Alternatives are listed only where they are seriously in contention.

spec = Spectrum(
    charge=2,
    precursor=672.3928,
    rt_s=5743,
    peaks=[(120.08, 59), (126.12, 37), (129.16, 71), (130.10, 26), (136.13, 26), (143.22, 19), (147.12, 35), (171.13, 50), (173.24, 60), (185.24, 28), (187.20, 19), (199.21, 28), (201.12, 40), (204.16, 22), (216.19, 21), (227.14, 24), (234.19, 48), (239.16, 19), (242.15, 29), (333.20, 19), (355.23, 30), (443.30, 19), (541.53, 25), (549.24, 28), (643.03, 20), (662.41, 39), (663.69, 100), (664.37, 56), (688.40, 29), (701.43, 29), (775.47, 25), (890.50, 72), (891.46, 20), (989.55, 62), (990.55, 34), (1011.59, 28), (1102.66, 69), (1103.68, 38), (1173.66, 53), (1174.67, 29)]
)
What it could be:
1) (ac)-KALVDILSEVSK - 90%
Modifications: acetylation on the N-terminus
Molecular formula: C60H106N14O20
Mass error: +0.2 ppm
Cleavages seen: 10 of 11
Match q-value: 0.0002
From protein: Myb-binding protein 1A (MYBBP1A, Q9BQG0)
Protein positions: 179-190
Protein's organism: Homo sapiens
Order not fixed by the main ion series: S8-E9
Fragment assignments:
mz,ion
129.16,y_1-H2O
143.22,a_1
147.12,y_1
171.13,b_1
216.19,y_2-H2O
234.19,y_2
242.15,b_2
333.20,y_3
355.23,b_3
549.24,y_5
662.41,y_6
663.69,parent-H2O 2+
775.47,y_7
890.50,y_8
891.46,y_8 iso1
989.55,y_9
990.55,y_9 iso1
1011.59,b_9
1102.66,y_10
1103.68,y_10 iso1
1173.66,y_11
1174.67,y_11 iso1

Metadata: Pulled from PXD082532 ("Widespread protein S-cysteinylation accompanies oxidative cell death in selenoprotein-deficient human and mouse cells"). Species listed for the study: Homo sapiens and Mus musculus. Recorded for this sample: extract: in-gel tryptic digest. The proteins had been digested by trypsin. Mass spectrometer Orbitrap Fusion Lumos, fragmentation HCD. The fragment scans are low resolution (about ±0.5 m/z).